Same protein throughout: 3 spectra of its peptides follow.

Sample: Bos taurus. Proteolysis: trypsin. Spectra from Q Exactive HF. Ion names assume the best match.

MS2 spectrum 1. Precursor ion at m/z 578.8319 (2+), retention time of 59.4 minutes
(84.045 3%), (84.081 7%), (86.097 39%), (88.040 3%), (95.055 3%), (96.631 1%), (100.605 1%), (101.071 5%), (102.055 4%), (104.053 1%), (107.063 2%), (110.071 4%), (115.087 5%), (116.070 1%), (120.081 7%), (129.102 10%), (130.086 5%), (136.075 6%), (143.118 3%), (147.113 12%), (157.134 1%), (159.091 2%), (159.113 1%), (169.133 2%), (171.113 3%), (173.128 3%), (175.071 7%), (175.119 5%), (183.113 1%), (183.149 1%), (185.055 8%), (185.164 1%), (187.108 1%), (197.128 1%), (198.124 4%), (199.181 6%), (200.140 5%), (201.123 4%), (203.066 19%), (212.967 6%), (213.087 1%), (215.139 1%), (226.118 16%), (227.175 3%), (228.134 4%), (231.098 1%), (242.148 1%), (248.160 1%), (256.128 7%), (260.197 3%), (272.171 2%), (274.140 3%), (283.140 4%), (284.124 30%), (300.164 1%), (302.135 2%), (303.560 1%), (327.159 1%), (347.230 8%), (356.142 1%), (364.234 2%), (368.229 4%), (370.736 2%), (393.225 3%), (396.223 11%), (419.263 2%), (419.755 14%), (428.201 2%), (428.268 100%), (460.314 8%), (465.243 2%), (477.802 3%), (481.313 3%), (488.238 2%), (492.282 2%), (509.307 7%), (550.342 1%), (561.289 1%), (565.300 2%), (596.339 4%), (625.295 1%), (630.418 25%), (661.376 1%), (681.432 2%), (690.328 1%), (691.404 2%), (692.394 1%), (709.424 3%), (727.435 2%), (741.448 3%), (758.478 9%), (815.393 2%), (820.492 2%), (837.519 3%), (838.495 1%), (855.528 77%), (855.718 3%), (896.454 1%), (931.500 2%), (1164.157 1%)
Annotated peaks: 147.113 is y1 +K, 260.197 is y2 +L, 347.230 is y3 +S, 460.314 is y4 +I, 630.418 is y6 +GI, 758.478 is y7 +Q, 855.528 is y8 +P, 428.268 is y8^2, 477.802 is y9^2 +V, 203.066 is b2 +DS, 302.135 is b3 +V, 129.102 is y1-H2O, 130.086 is y1-NH3, 741.448 is y7-NH3, 370.736 is y7-H2O^2, 837.519 is y8-H2O, 838.495 is y8-NH3, 419.263 is y8-H2O^2, 419.755 is y8-NH3^2, 185.055 is b2-H2O, 284.124 is b3-H2O, 88.040 is a1, 175.071 is a2, 274.140 is a3, 143.118 is internal GI-CO, 159.113 is internal SV-CO, 169.133 is internal VP-CO, 171.113 is internal GI, 173.128 is internal IS-CO, 183.113 is internal IS-H2O, 187.108 is internal SV, 197.128 is internal VP, 198.124 is internal PQ-CO, 199.181 is internal II-CO, 201.123 is internal IS, 226.118 is internal PQ, 227.175 is internal II, 283.140 is internal PQG, 396.223 is internal PQGI, 509.307 is internal PQGII, 596.339 is internal PQGIIS, 84.045 is imm Q-NH3, 84.081 is imm K-NH3, 86.097 is imm L/I, 101.071 is imm Q
Sequences that fit:
  DSVPQGIISLK | 99%

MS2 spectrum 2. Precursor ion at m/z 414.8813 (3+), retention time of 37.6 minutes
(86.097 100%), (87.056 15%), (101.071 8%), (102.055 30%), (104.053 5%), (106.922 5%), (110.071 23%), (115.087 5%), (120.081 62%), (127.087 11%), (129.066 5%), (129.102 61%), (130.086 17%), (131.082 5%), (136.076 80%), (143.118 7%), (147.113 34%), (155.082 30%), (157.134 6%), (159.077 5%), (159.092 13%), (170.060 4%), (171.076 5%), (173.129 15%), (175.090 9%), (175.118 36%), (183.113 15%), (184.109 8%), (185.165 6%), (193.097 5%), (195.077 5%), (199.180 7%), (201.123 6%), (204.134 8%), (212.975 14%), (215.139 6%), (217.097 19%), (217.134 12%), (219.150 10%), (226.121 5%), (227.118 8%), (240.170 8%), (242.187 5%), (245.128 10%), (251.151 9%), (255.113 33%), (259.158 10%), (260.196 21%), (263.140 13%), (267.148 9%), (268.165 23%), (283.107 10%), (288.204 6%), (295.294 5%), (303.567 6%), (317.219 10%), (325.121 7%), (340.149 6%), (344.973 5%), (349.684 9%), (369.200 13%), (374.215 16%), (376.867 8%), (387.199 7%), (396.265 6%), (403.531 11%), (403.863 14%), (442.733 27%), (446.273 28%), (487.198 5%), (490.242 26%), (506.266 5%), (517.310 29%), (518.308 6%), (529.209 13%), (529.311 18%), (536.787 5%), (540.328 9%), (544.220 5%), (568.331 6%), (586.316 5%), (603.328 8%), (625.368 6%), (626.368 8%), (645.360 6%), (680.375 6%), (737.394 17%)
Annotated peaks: 147.113 is y1 +K, 446.273 is y4 +GNK, 517.310 is y5 +A, 259.158 is y5^2, 680.375 is y6 +Y, 737.394 is y7 +G, 369.200 is y7^2, 442.733 is y8^2 +F, 376.867 is y10^3 +PF, 129.102 is y1-H2O, 130.086 is y1-NH3, 195.077 is b2-NH3, 87.056 is a1, 184.109 is a2, 120.081 is imm F, 136.076 is imm Y
Sequences that fit:
  NPFFGYAGNKK | 99%

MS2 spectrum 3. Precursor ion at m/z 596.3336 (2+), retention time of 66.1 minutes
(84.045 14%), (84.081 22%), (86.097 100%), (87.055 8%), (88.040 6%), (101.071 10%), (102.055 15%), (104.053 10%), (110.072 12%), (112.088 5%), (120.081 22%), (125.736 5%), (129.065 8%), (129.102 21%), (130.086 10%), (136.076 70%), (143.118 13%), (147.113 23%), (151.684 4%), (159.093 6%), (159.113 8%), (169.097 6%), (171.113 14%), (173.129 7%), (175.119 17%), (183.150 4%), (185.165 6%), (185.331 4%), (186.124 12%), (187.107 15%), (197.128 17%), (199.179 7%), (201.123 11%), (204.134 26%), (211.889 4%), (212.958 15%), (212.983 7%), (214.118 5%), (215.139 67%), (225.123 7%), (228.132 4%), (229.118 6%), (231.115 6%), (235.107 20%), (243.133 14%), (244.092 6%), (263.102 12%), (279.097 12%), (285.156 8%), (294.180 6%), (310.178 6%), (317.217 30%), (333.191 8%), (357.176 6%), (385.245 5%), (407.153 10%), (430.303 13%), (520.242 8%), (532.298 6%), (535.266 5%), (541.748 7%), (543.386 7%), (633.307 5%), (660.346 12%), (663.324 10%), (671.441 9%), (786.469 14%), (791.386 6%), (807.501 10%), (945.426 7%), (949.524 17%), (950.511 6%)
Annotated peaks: 147.113 is y1 +K, 204.134 is y2 +G, 317.217 is y3 +L, 430.303 is y4 +I, 543.386 is y5 +I, 671.441 is y6 +Q, 786.469 is y7 +D, 949.524 is y8 +Y, 243.133 is b2 +EI, 129.102 is y1-H2O, 130.086 is y1-NH3, 186.124 is y2-H2O, 187.107 is y2-NH3, 225.123 is b2-H2O, 102.055 is a1, 215.139 is a2, 143.118 is internal LG-CO, 171.113 is internal LG, 244.092 is internal DQ, 279.097 is internal YD, 357.176 is internal DQI, 407.153 is internal YDQ, 84.045 is imm E-H2O, 84.081 is imm K-NH3, 86.097 is imm L/I, 88.040 is imm D, 101.071 is imm Q, 136.076 is imm Y
Sequences that fit:
  EIYDQIILGK | 99%

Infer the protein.
long-chain-fatty-acid--CoA ligase (SLC27A6, A0AAA9SII8).

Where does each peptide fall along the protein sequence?
DSVPQGIISLK (241-251), NPFFGYAGNKK (489-499), EIYDQIILGK (664-673).

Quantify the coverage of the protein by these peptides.
32 of 676 residues; coverage 5%.